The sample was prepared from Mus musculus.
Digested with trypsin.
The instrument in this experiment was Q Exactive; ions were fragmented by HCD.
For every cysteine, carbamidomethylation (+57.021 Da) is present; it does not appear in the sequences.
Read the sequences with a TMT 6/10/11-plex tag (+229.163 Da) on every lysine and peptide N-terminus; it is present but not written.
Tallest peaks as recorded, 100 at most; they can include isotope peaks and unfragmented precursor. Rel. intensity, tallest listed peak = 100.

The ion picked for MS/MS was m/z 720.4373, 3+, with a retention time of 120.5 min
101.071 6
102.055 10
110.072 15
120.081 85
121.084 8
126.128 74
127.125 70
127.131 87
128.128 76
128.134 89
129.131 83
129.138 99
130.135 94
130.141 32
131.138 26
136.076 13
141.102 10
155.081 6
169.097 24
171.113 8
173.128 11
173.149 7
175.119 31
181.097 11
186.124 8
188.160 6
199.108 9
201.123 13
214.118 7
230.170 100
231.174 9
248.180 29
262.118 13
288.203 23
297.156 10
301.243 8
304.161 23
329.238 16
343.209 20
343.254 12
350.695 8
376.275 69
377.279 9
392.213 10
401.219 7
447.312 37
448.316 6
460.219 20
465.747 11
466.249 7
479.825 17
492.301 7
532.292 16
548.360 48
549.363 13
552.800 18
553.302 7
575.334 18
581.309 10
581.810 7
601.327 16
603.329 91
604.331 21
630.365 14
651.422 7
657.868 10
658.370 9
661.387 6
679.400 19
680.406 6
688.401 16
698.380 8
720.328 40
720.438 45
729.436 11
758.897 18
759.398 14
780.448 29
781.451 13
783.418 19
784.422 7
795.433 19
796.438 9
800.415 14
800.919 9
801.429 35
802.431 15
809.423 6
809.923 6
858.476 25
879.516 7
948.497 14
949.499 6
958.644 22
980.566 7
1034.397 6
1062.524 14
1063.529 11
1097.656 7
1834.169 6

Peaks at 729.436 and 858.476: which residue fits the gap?
Delta = 129.040; match: glutamate (E) (residue mass 129.043).

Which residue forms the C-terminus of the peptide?
K, that is, lysine.

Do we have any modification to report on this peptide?
Nope.

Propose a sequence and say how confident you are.
LSAEVEPFVPQKK
Confidence: high
Lower-ranked matches: nothing close

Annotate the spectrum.
101.071 imm. Q, 102.055 imm. E, 120.081 imm. F, 121.084 imm. F 13C, 126.128 reporter ion, 127.125 reporter ion, 127.131 reporter ion, 128.128 reporter ion, 128.134 reporter ion, 129.131 reporter ion, 129.138 reporter ion, 130.135 reporter ion, 130.141 reporter ion, 131.138 reporter ion, 230.170 intact tag, 231.174 intact tag 13C, 343.254 b1, 376.275 y1, 377.279 y1 13C, 479.825 y4++, 630.365 b4, 651.422 y7++, 720.438 prec+++, 729.436 b5, 858.476 b6, 958.644 y4

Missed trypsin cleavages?
1, C-terminal to K12.

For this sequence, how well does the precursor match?
Error -3.2 ppm vs. calculated m/z 720.4396.